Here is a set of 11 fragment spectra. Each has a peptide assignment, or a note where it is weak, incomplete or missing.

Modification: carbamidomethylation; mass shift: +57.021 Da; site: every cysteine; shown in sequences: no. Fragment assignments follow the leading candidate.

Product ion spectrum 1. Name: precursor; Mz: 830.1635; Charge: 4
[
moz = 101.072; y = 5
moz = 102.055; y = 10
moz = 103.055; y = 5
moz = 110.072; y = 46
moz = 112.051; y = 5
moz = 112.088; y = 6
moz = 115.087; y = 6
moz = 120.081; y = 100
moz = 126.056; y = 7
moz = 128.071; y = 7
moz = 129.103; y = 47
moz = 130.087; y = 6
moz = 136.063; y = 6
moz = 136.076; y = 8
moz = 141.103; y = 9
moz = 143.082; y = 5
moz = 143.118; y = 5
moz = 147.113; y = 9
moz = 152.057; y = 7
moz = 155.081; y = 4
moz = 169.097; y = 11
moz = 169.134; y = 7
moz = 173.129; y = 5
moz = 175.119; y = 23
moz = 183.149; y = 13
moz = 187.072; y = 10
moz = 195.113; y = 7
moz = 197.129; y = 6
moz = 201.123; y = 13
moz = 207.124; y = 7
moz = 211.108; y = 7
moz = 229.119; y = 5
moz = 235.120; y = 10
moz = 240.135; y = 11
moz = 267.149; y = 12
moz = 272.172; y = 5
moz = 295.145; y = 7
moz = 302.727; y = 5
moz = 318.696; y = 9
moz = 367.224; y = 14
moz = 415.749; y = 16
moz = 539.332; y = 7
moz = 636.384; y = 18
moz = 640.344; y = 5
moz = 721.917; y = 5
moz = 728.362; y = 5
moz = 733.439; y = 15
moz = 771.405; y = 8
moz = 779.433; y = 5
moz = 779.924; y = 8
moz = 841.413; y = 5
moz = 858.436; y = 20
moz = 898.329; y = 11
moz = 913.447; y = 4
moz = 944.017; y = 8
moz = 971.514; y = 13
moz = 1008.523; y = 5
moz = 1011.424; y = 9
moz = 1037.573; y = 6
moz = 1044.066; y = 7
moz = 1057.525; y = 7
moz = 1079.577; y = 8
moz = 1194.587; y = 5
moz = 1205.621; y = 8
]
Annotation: no ion series assigned
Potential peptides: unknown

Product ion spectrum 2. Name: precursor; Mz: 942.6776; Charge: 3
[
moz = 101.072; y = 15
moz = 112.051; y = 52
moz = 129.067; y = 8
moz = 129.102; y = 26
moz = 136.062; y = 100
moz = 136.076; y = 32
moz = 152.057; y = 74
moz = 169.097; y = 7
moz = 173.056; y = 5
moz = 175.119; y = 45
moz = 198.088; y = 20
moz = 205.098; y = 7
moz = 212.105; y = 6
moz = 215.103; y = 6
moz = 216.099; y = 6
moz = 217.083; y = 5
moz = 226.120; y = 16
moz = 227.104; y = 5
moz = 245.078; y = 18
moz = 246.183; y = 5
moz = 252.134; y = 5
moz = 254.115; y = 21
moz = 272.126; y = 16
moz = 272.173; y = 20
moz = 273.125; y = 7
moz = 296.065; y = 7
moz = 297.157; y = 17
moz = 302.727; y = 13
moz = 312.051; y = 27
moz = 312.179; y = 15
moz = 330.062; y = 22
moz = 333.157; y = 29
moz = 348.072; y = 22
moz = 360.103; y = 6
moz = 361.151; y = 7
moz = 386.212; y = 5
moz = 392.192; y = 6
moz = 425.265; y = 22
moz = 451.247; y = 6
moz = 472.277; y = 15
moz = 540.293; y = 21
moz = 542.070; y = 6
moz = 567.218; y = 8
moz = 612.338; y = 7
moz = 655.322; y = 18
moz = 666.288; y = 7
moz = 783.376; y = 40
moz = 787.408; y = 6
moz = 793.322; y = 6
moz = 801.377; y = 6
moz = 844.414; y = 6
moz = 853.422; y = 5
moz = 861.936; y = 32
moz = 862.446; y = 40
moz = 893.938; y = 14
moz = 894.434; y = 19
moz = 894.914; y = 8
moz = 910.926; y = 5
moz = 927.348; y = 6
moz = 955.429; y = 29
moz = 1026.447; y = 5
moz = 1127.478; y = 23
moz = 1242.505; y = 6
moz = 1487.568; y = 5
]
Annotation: no ion series assigned
Potential peptides: none found

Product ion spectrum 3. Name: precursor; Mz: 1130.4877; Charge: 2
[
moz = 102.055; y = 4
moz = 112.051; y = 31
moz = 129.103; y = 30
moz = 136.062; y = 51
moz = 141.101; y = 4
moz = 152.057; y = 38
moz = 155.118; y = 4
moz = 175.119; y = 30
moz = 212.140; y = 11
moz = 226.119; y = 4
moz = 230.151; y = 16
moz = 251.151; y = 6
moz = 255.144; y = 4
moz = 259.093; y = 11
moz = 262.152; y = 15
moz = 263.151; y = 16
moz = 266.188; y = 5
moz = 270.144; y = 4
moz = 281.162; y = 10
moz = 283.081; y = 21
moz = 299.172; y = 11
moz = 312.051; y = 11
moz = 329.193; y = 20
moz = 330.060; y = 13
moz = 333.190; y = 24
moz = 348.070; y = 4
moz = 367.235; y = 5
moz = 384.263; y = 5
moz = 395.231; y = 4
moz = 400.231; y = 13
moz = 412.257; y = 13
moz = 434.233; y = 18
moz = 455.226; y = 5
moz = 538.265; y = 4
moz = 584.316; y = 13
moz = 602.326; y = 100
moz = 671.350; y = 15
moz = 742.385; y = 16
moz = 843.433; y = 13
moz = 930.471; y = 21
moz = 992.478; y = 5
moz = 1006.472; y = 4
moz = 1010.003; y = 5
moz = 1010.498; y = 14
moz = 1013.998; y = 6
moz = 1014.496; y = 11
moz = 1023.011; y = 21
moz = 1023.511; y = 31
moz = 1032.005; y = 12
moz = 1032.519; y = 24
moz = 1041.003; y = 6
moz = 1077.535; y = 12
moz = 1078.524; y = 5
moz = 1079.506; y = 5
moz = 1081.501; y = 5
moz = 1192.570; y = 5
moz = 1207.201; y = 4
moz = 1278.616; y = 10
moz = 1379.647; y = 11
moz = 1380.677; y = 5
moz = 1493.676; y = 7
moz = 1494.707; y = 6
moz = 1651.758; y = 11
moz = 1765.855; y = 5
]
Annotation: no ion series assigned
Potential peptides: unidentified

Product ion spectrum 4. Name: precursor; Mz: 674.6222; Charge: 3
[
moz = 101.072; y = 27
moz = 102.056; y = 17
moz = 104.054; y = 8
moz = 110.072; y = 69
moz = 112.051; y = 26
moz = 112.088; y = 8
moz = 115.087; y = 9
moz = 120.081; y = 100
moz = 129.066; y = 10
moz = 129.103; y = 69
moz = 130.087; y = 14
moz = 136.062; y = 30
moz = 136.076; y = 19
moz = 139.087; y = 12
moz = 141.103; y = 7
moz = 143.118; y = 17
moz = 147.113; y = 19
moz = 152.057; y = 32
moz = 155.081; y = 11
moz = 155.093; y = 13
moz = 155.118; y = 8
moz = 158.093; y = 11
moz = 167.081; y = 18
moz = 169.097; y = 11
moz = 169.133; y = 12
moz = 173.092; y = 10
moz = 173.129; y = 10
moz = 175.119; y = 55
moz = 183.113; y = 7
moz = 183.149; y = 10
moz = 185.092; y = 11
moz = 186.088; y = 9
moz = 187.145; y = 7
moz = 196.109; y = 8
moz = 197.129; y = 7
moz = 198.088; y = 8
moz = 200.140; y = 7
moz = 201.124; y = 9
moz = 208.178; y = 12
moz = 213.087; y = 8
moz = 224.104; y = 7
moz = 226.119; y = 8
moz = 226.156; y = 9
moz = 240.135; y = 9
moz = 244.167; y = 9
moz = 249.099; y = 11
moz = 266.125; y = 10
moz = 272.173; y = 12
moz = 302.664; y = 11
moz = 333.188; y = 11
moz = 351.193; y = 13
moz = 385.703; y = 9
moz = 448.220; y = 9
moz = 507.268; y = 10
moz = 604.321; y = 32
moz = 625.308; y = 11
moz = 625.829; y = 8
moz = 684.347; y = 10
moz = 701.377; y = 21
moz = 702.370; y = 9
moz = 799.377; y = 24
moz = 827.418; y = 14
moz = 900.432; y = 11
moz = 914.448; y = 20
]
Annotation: no ion series assigned
Potential peptides: none found

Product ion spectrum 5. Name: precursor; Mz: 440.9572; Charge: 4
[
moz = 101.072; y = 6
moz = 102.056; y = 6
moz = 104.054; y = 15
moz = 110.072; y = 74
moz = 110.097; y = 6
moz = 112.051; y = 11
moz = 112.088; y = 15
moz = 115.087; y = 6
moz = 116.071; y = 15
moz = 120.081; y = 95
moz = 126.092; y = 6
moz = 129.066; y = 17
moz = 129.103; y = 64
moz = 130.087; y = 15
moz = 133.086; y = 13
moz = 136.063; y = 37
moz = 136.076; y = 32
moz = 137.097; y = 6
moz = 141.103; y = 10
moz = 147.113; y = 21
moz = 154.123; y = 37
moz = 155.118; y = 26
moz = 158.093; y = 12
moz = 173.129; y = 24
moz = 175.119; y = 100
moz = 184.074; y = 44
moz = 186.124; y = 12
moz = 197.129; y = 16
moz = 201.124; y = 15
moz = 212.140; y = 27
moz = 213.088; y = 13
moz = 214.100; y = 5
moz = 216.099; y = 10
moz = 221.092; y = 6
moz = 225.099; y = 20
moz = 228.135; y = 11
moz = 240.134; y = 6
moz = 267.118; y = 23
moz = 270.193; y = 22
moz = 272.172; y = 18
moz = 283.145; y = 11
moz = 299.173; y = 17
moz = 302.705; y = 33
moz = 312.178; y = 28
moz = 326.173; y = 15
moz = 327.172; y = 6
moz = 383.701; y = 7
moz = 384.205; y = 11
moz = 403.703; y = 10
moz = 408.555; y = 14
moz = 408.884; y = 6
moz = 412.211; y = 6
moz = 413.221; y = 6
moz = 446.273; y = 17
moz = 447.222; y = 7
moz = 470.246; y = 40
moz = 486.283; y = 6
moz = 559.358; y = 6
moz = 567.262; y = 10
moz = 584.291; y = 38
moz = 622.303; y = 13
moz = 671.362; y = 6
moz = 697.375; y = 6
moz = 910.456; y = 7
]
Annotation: y1 +R = 175.12, y2 +H = 312.18, y3 +T = 413.22, y4 +G = 470.25, y5 +N = 584.29, y6 +L = 697.38, y11³⁺ = 412.21, b2 +TN = 216.10, y1-NH3 = 158.09, y5-NH3 = 567.26, y7-H3PO4²⁺ = 383.70, y9-H3PO4 = 910.46, b6-H2O = 622.30, H immonium = 110.07, R-NH3 immonium = 112.09
Potential peptides: {"TNSHSLLSGS(ph)LNGTHR": "80%", "TNSHSLLS(ph)GSLNGTHR": "10%", "TNSHS(ph)LLSGSLNGTHR": "5%"}
The peaks do not settle the modification site.

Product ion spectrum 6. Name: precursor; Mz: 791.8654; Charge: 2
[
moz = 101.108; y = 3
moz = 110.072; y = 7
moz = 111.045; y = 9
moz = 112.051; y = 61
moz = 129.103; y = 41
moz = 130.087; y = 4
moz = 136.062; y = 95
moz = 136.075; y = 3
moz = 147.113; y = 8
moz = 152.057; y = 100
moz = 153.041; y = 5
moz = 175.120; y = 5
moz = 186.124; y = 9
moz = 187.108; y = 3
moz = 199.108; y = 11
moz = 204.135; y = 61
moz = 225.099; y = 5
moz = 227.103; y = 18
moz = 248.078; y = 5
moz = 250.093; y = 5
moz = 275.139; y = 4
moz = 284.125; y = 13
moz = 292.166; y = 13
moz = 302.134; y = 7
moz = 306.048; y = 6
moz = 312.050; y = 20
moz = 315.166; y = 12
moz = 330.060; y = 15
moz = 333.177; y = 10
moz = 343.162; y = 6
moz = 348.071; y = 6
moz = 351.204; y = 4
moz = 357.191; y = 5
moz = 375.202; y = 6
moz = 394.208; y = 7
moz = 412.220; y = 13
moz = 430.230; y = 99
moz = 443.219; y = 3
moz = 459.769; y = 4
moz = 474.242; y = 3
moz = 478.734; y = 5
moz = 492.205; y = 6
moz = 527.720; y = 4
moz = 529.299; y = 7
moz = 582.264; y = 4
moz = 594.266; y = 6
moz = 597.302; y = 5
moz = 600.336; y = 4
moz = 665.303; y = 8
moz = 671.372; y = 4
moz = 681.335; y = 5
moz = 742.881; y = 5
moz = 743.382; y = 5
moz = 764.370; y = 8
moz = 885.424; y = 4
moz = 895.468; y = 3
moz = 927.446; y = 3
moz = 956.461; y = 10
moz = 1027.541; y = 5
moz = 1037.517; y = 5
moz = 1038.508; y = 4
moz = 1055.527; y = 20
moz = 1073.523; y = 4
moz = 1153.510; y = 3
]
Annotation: y1 +K = 147.11, y2 +G = 204.14, y3 +E = 333.18, y4 +P = 430.23, y5 +V = 529.30, y6 +A = 600.34, y7 +A = 671.37, y9 +SH = 895.47, b2 +KY = 292.17, b8²⁺ = 492.21, b9²⁺ +A = 527.72, b10 +V = 1153.51, y1-H2O = 129.10, y1-NH3 = 130.09, y2-H2O = 186.12, y2-NH3 = 187.11, y3-H2O = 315.17, y4-H2O = 412.22, y12-H3PO4²⁺ = 597.30, b2-NH3 = 275.14, b3-H3PO4 = 375.20, b8-H3PO4 = 885.42, b8-H3PO4²⁺ = 443.22, b9-H3PO4 = 956.46, b9-H3PO4²⁺ = 478.73, b10-H3PO4 = 1055.53, a1 = 101.11, precursor-H3PO4²⁺ = 742.88, int. PEG = 284.13, H immonium = 110.07, Y immonium = 136.08, precursor-H3PO4²⁺+i = 743.38
Potential peptides: {"KYT(ph)SQSHAAVPEGK": "50%", "KYTS(ph)QSHAAVPEGK": "30%", "KYTSQS(ph)HAAVPEGK": "20%"}
The peaks do not settle the modification site.

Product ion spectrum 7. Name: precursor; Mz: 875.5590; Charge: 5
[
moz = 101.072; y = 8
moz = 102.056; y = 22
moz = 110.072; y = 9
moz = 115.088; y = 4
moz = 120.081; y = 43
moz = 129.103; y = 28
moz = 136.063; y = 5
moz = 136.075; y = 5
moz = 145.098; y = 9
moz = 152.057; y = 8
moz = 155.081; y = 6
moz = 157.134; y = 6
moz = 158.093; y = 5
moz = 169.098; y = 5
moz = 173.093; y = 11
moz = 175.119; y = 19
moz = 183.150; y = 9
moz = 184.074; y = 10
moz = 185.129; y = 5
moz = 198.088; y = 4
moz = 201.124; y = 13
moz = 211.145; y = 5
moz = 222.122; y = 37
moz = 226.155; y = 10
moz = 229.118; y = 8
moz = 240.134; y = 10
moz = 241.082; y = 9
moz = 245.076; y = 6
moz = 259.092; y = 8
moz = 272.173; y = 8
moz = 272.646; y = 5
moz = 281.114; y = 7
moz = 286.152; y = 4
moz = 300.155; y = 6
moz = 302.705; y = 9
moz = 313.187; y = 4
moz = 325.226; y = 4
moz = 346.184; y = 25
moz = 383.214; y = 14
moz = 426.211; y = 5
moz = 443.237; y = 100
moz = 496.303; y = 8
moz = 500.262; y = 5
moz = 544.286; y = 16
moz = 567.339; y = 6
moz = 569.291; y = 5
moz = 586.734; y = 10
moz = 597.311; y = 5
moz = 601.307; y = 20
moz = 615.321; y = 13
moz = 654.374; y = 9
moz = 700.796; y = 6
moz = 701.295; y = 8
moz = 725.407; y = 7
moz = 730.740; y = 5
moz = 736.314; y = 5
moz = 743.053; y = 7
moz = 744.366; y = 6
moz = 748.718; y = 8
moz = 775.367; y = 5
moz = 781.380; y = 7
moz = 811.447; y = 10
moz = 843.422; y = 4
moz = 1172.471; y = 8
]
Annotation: no ion series assigned
Potential peptides: unidentified

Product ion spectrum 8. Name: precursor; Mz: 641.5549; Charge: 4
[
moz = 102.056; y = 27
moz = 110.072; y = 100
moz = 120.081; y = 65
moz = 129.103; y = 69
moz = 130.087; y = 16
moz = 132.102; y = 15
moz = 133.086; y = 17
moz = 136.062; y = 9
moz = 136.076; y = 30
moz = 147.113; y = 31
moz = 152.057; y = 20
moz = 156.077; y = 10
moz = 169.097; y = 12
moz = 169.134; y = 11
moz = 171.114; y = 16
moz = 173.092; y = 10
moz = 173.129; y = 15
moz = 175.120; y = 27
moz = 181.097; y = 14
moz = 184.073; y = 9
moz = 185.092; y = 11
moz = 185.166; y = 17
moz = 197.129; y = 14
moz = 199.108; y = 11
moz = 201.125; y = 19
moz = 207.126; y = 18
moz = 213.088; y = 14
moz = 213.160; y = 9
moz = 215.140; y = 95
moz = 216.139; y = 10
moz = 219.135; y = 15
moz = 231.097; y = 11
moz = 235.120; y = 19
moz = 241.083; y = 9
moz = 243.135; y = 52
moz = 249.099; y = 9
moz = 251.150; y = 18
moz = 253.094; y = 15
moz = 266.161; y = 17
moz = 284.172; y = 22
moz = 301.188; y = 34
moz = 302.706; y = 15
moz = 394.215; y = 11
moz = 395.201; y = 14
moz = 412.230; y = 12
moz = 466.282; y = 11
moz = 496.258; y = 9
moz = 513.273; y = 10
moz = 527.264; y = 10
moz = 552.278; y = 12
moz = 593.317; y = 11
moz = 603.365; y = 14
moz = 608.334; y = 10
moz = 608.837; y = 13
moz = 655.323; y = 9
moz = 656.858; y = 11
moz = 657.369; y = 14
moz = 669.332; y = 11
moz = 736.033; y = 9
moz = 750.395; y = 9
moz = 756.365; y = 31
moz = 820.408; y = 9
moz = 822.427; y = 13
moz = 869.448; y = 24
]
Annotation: no ion series assigned
Potential peptides: no reliable match

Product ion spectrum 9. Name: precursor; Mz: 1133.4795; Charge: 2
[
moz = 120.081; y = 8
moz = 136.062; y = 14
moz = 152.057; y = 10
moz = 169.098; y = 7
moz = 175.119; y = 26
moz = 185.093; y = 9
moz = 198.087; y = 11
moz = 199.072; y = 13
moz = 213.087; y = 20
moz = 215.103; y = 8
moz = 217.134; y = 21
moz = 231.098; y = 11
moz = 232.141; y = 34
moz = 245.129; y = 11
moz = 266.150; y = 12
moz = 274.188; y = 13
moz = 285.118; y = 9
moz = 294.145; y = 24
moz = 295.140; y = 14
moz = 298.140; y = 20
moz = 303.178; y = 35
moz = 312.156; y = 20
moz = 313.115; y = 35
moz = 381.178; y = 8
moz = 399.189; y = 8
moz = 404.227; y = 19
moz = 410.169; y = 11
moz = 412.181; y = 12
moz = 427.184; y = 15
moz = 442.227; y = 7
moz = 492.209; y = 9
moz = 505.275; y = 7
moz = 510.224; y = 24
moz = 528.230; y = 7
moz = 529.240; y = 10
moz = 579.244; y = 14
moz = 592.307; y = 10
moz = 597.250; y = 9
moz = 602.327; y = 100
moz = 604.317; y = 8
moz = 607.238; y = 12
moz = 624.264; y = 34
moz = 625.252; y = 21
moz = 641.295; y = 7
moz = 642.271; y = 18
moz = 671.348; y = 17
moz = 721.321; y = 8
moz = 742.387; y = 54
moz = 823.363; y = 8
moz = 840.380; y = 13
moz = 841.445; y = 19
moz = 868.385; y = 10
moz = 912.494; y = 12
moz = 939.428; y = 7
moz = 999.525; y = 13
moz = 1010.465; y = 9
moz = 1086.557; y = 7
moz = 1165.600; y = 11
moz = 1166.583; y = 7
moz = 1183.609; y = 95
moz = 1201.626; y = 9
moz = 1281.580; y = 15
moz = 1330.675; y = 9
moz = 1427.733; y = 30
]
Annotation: no ion series assigned
Potential peptides: no peptide assigned

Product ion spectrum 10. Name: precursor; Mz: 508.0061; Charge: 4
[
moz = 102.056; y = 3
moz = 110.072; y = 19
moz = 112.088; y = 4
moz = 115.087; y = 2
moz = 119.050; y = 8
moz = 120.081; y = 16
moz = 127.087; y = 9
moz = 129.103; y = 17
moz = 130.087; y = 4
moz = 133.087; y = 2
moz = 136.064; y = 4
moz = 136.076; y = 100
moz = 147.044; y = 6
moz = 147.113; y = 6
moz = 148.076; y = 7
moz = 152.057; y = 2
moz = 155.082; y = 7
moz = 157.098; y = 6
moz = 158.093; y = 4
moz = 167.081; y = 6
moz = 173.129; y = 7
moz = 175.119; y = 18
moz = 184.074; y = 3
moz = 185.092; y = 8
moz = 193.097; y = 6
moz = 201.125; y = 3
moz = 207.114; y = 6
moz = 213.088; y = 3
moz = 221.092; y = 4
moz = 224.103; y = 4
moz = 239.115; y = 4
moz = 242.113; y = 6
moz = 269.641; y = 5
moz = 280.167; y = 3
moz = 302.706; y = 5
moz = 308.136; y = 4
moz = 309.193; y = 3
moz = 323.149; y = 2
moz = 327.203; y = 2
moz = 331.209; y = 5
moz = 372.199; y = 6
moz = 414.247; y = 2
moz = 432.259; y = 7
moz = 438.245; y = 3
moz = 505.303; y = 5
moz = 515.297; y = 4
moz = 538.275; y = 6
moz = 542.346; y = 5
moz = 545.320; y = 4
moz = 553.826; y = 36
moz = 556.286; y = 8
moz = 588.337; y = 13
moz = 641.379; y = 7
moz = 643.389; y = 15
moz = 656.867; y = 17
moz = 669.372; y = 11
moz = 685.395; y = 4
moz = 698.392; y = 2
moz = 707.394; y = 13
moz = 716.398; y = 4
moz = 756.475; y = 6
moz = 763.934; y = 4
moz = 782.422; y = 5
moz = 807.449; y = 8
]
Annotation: y1 +R = 175.12, y3 +GV = 331.21, y4 +T = 432.26, y6 +GV = 588.34, y7 +P = 685.40, y10²⁺ +PRA = 505.30, y11²⁺ +P = 553.83, b2 +YG = 221.09, y1-NH3 = 158.09, y4-H2O = 414.25, y11-NH3²⁺ = 545.32, y13-H3PO4²⁺ = 656.87, y14-H3PO4²⁺ = 707.39, y15-H3PO4²⁺ = 763.93, y16-H3PO4²⁺ = 807.45, a2 = 193.10, int. GP-CO = 127.09, int. GV-CO = 129.10, int. GP = 155.08, int. GV = 157.10, int. PS-H2O = 167.08, int. SI-CO = 173.13, int. PS = 185.09, int. SI = 201.13, int. GPS-H2O = 224.10, int. TH = 239.12, int. GPS = 242.11, H immonium = 110.07, R-NH3 immonium = 112.09, Y immonium = 136.08
Potential peptides: {"YGPSITHS(ph)PPRAPGVTGVR": "95%"}
Order not fixed by the main ion series: Y1-G2, P3-S8, P10-A12, G14-V15, G17-V18

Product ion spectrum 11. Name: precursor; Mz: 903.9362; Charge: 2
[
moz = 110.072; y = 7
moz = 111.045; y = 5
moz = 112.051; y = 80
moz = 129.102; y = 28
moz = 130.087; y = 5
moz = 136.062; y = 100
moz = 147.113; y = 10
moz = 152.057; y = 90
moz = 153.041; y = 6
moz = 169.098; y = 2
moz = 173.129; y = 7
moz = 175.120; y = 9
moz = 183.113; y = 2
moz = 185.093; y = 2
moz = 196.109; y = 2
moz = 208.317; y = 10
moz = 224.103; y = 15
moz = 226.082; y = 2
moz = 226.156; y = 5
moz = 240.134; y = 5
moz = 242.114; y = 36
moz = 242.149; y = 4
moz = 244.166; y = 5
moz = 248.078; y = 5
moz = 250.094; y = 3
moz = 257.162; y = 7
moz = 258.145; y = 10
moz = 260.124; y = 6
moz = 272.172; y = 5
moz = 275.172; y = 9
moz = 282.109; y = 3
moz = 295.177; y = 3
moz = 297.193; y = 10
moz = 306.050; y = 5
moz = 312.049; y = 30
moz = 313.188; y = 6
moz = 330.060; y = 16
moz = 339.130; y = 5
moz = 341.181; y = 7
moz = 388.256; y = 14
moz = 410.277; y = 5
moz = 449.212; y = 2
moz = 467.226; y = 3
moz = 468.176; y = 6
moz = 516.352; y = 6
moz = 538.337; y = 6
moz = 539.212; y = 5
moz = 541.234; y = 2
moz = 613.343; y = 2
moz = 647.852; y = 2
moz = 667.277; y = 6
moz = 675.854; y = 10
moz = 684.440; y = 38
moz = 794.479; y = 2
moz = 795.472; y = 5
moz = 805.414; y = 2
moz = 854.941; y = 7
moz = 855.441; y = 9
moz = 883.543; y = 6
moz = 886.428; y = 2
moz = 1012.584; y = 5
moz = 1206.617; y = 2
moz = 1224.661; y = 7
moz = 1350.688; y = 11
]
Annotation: y1 +K = 147.11, y2 +Q = 275.17, y3 +L = 388.26, y4 +K = 516.35, y6 +PA = 684.44, y8 +AQ = 883.54, y9 +E = 1012.58, y11 +PD = 1224.66, b3 +AST = 260.12, y1-H2O = 129.10, y1-NH3 = 130.09, y2-H2O = 257.16, y2-NH3 = 258.15, y7-NH3 = 795.47, y13-H3PO4²⁺ = 675.85, b3-H2O = 242.11, b4-H2O = 341.18, precursor-H3PO4²⁺ = 854.94, int. PAK = 297.19, int. PAKL = 410.28, int. PAKLQ = 538.34, int. PDEAQ = 541.23, precursor-H3PO4²⁺+i = 855.44
Potential peptides: {"ASTVGS(ph)PDEAQPAKLQK": "99%"}
Order not fixed by the main ion series: A1-T3, V4-S6, P7-D8, A10-Q11, P12-A13

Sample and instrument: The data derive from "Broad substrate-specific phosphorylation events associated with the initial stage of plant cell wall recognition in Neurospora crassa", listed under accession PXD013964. Species: Neurospora crassa. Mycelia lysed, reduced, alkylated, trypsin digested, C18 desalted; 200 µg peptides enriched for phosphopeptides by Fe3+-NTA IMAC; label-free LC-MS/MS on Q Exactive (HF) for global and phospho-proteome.